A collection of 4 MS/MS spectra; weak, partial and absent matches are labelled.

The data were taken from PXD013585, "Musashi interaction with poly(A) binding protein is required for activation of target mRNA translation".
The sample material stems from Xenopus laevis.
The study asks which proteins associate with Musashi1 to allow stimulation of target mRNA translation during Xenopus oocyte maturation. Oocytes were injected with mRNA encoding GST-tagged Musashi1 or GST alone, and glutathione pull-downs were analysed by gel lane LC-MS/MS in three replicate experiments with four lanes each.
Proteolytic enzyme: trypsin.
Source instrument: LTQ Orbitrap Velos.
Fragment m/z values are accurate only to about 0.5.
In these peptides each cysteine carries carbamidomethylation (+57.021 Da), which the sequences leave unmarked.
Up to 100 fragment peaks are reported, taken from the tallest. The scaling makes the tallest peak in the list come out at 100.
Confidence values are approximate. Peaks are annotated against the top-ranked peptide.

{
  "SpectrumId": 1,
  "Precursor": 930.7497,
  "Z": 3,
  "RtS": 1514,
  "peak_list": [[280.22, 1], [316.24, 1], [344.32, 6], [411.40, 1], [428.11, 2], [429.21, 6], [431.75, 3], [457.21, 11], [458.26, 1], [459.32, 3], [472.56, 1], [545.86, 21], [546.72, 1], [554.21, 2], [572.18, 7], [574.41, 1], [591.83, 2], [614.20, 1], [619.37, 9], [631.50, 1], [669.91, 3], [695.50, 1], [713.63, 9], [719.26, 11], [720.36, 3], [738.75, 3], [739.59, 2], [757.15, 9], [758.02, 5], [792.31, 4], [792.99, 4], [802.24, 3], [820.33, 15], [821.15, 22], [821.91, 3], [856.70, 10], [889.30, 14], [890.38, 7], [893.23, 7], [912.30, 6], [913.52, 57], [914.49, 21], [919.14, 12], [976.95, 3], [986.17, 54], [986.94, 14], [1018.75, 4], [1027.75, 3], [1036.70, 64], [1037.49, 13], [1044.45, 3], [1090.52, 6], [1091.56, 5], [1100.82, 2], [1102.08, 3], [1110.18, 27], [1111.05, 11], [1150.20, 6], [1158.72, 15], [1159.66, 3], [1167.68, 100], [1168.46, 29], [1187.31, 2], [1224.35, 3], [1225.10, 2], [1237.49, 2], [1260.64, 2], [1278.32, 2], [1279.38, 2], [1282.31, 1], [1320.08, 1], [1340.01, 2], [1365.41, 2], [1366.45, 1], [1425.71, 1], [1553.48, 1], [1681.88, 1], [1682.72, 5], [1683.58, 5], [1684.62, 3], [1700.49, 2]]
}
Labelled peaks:
431.75,y7²⁺
1090.52,y9 +PM
545.86,y9²⁺
1237.49,y10 +F
619.37,y10²⁺
669.91,y11²⁺ +T
713.63,y12²⁺ +S
757.15,y13²⁺ +S
821.15,y15²⁺ +GA
856.70,y16²⁺ +A
913.52,y17²⁺ +D
986.17,y19²⁺ +SG
1036.70,y20²⁺ +T
1110.18,y21²⁺ +F
1167.68,y22²⁺ +D
1224.35,y23²⁺ +I
893.23,y25³⁺ +DD
344.32,b3 +[+42.0106]-ADD
457.21,b4 +I
572.18,b5 +D
719.26,b6 +F
820.33,b7 +T
1278.32,b13
976.95,y19-H2O²⁺
1158.72,y22-H2O²⁺
802.24,b7-H2O
889.30,b8-H2O
1682.72,b17-H2O
429.21,a4
458.26,b4 iso1
720.36,b6 iso1
890.38,b8-H2O iso1
1091.56,y9 iso1
1683.58,b17-H2O iso1
Candidates, best first:
1. [+42.0106]-ADDIDFTSGDAGASSTFPMQCSALRK (confidence 0.99)

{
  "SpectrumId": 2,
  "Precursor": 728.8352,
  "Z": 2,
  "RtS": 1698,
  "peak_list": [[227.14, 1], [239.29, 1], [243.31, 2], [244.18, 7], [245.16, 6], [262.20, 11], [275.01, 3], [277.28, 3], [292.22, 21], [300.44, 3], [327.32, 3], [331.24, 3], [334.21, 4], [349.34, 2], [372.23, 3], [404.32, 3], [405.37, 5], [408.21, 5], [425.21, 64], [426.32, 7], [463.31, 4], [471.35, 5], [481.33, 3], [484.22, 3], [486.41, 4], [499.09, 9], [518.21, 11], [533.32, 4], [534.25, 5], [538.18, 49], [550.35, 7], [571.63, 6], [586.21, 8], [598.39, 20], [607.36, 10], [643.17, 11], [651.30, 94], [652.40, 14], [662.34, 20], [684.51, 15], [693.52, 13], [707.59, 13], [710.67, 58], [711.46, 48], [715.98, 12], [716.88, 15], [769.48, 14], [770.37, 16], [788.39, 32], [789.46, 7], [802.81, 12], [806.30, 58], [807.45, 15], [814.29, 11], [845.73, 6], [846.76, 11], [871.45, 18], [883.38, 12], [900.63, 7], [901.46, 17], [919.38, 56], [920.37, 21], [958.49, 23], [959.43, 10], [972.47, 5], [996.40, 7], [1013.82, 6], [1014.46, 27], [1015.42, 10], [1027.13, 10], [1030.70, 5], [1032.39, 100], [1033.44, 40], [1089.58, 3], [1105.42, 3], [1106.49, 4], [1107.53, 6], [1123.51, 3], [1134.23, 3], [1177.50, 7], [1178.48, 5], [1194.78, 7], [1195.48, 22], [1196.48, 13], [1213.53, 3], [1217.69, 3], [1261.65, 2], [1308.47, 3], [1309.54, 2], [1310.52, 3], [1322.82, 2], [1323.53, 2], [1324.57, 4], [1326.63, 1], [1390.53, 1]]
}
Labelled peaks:
262.20,y2 +QD
425.21,y3 +Y
538.18,y4 +L
651.30,y5 +L
814.29,y6 +Y
871.45,y7 +G
958.49,y8 +S
1105.42,y9 +F
499.09,b4
586.21,b5 +S
643.17,b6 +G
806.30,b7 +Y
919.38,b8 +L
1032.39,b9 +L
1195.48,b10 +Y
1323.53,b11 +Q
244.18,y2-H2O
408.21,y3-NH3
334.21,b3-H2O
481.33,b4-H2O
788.39,b7-H2O
901.46,b8-H2O
1014.46,b9-H2O
1177.50,b10-H2O
426.32,y3 iso1
652.40,y5 iso1
789.46,b7-H2O iso1
807.45,b7 iso1
920.37,b8 iso1
959.43,y8 iso1
1015.42,b9-H2O iso1
1033.44,b9 iso1
1178.48,b10-H2O iso1
1196.48,b10 iso1
Candidates, best first:
1. YSTFSGYLLYQD (confidence 0.99)

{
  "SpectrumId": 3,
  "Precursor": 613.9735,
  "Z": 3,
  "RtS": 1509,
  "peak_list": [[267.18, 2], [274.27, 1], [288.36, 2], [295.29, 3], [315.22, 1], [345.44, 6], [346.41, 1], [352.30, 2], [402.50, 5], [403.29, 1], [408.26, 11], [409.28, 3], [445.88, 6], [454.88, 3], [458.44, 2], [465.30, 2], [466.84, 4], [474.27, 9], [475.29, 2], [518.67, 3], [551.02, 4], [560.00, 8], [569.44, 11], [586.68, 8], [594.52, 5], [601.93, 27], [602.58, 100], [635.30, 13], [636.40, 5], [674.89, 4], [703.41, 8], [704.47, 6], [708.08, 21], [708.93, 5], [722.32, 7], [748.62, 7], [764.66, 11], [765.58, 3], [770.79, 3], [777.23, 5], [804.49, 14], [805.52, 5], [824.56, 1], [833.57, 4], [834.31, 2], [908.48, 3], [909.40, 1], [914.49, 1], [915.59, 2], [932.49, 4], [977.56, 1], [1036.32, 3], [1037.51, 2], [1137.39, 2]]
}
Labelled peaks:
288.36,y2 +LR
345.44,y3 +G
474.27,y4 +E
602.58,y5 +Q
703.41,y6 +T
804.49,y7 +T
932.49,y8 +Q
466.84,y8²⁺
560.00,y9²⁺ +W
295.29,b2 +M[+15.9949]F
408.26,b3 +I
465.30,b4 +G
635.30,b6 +GL
722.32,b7 +S
908.48,b8 +W
454.88,b8²⁺
569.44,b10²⁺ +QT
748.62,b13²⁺ +TQE
833.57,b15²⁺ +GL
708.08,y13-H2O²⁺
764.66,y14-H2O²⁺
445.88,b8-H2O²⁺
674.89,b12-H2O²⁺
409.28,b3 iso1
475.29,y4 iso1
636.40,b6 iso1
805.52,y7 iso1
909.40,b8 iso1
Candidates, best first:
1. M[+15.9949]FIGGLSWQTTQEGLR (confidence 0.99)

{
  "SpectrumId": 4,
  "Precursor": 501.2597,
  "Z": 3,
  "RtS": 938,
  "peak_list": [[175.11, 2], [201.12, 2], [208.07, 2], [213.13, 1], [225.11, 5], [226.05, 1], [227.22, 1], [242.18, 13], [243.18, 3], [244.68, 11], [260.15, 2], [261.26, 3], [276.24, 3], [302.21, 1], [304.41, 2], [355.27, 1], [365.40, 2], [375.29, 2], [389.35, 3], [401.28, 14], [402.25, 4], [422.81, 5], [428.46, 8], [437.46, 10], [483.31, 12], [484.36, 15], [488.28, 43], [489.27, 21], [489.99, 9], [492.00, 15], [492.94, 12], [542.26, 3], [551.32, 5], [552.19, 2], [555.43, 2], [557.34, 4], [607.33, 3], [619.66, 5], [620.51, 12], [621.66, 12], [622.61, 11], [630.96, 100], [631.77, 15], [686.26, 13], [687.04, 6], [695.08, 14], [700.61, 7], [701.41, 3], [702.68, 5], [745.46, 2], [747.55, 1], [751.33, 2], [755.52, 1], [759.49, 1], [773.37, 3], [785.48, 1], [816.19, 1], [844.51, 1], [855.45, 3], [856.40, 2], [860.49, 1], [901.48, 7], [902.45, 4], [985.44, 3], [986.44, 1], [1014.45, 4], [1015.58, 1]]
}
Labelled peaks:
175.11,y1 +R
401.28,y3 +PE
488.28,y4 +S
244.68,y4²⁺
773.37,y7 +DGL
985.44,y9 +PD
557.34,y10²⁺ +K
630.96,y11²⁺ +F
695.08,y12²⁺ +Q
242.18,b2 +IQ
389.35,b3 +F
422.81,b7²⁺
901.48,b8 +G
1014.45,b9 +L
551.32,b10²⁺ +S
484.36,y9-H2O²⁺
225.11,b2-NH3
686.26,y12-H2O²⁺ or y12-NH3²⁺
402.25,y3 iso1
902.45,b8 iso1
986.44,y9 iso1
1015.58,b9 iso1
Candidates, best first:
1. IQFKPDDGLSPER (confidence 0.50)
2. IQFKPDDGISPER (confidence 0.50)